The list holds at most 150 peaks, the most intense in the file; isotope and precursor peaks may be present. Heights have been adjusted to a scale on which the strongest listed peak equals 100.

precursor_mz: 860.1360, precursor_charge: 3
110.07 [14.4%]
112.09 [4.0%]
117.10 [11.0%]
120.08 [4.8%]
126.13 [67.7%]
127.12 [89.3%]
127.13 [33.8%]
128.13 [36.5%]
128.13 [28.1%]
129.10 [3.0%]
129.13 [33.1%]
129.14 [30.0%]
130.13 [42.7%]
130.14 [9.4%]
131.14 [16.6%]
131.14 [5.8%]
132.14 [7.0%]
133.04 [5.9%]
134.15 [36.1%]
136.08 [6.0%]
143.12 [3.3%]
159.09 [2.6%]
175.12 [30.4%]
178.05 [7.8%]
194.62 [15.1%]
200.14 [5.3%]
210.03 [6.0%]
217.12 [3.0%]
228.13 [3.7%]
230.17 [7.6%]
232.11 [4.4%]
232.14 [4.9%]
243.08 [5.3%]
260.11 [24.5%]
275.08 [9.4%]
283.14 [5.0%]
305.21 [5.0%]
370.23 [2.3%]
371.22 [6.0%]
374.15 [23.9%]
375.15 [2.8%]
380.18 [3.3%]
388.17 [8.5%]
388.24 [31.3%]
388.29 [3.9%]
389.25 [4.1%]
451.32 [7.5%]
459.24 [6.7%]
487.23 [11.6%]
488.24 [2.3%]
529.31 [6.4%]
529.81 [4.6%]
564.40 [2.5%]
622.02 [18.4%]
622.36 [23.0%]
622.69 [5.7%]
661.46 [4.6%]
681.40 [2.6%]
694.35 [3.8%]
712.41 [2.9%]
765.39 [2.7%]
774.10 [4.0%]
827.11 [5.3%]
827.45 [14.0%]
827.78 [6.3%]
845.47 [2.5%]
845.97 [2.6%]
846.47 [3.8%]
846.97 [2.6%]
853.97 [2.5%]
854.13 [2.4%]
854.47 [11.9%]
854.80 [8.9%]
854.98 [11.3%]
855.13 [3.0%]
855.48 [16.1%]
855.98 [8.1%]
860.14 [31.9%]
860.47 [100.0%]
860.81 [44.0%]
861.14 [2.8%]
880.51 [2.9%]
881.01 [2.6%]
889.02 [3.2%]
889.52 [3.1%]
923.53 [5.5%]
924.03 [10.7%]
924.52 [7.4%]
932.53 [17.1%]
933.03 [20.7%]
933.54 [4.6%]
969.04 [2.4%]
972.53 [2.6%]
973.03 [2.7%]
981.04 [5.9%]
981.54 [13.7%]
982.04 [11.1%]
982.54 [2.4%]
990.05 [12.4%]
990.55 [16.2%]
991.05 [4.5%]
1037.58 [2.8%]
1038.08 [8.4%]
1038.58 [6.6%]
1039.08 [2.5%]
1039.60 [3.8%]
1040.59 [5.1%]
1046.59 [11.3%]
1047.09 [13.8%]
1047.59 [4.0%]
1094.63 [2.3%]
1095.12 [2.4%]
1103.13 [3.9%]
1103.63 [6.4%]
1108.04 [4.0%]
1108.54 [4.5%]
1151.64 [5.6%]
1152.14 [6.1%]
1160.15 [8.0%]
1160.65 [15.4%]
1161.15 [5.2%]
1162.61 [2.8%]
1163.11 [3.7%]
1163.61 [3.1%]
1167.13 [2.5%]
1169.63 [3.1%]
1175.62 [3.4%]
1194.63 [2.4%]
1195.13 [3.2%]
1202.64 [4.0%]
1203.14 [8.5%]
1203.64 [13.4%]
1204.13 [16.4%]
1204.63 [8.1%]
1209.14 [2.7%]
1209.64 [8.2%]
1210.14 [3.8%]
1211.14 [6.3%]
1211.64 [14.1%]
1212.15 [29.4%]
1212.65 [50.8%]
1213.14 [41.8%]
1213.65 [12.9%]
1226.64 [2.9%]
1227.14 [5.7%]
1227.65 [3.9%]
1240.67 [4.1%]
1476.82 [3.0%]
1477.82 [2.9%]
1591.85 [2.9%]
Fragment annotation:
- immonium R-NH3, 112.09
- reporter ion, 126.13
- reporter ion, 127.12
- reporter ion, 127.13
- reporter ion, 128.13
- reporter ion, 128.13
- reporter ion, 129.13
- reporter ion, 129.14
- reporter ion, 130.13
- reporter ion, 130.14
- reporter ion, 131.14
- reporter ion, 131.14
- reporter ion, 132.14
- immonium C(cam), 133.04
- reporter ion, 134.15
- y1, 175.12
- y3²⁺, 194.62
- internal NL-CO, 200.14
- internal NL, 228.13
- a2, 232.11
- b2, 260.11
- internal C[Carbamidomethyl]N, 275.08
- whole tag, 305.21
- y3-H2O, 370.23
- y3-NH3, 371.22
- b3, 374.15
- b3 iso1, 375.15
- internal C[Carbamidomethyl]NL, 388.17
- y3, 388.24
- y3 iso1, 389.25
- a4, 459.24
- b4, 487.23
- b4 iso1, 488.24
- y10²⁺, 529.31
- y10²⁺ iso1, 529.81
- y6-NH3, 712.41
- y20³⁺, 827.11
- y20³⁺ iso1, 827.45
- y20³⁺ iso2, 827.78
- precursor-H2O³⁺, 854.13
- precursor³⁺, 860.14
- y14-NH3²⁺, 880.51
- y14-NH3²⁺ iso1, 881.01
- y14²⁺, 889.02
- y14²⁺ iso1, 889.52
- y15-H2O²⁺, 923.53
- y15-NH3²⁺, 924.03
- y15-NH3²⁺ iso1, 924.52
- y15²⁺, 932.53
- y15²⁺ iso1, 933.03
- y15²⁺ iso2, 933.54
- y16-H2O²⁺, 981.04
- y16-NH3²⁺, 981.54
- y16-NH3²⁺ iso1, 982.04
- y16-NH3²⁺ iso2, 982.54
- y16²⁺, 990.05
- y16²⁺ iso1, 990.55
- y16²⁺ iso2, 991.05
- y17-H2O²⁺, 1037.58
- y17-NH3²⁺, 1038.08
- y17-NH3²⁺ iso1, 1038.58
- y17-NH3²⁺ iso2, 1039.08
- y10-H2O, 1039.60
- y10-NH3, 1040.59
- y17²⁺, 1046.59
- y17²⁺ iso1, 1047.09
- y17²⁺ iso2, 1047.59
- y18-NH3²⁺, 1094.63
- y18-NH3²⁺ iso1, 1095.12
- y18²⁺, 1103.13
- y18²⁺ iso1, 1103.63
- y19-NH3²⁺, 1151.64
- y19-NH3²⁺ iso1, 1152.14
- y19²⁺, 1160.15
- y19²⁺ iso1, 1160.65
- y19²⁺ iso2, 1161.15
- y11-NH3, 1169.63
- b20²⁺, 1202.64
- b20²⁺ iso1, 1203.14
- b20²⁺ iso2, 1203.64
- b20²⁺ iso3, 1204.13
Proposed peptide: VC[Carbamidomethyl]NLIDSGTK[TMTpro]EGASILLDGRR
Estimated confidence: 90%
Mods: carbamidomethylation on C2 and a TMTpro tag on K10
Formula: C102[13C]7H189N31[15N]2O36S
Share of listed intensity explained: 62%
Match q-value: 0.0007
Protein: Methylmalonate-semialdehyde/malonate-semialdehyde dehydrogenase [acylating], mitochondrial (Aldh6a1, Q9EQ20)
Residues: 367-387
Observed mass: 2577.386 Da
Order not shown by the fragments: G8-E11, G12-D18, G19-R20

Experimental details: Species in the dataset: Acyrthosiphon pisum and Mus musculus. Sample conditions: material: tissue membrane protein fraction (pooled TMT mix of six tissues); tmt channels: kidney, heart, brain, liver, brown adipose tissue, white adipose tissue (2 replicates each), tissue mixture; extract: SDC-ACE enriched de-palmitoylated peptides; method: TMTpro labelling, high pH RP fractionation, Orbitrap Exploris 480, HCD; fraction: high pH fraction 05. Cleaved with trypsin. The method of fragmentation was HCD.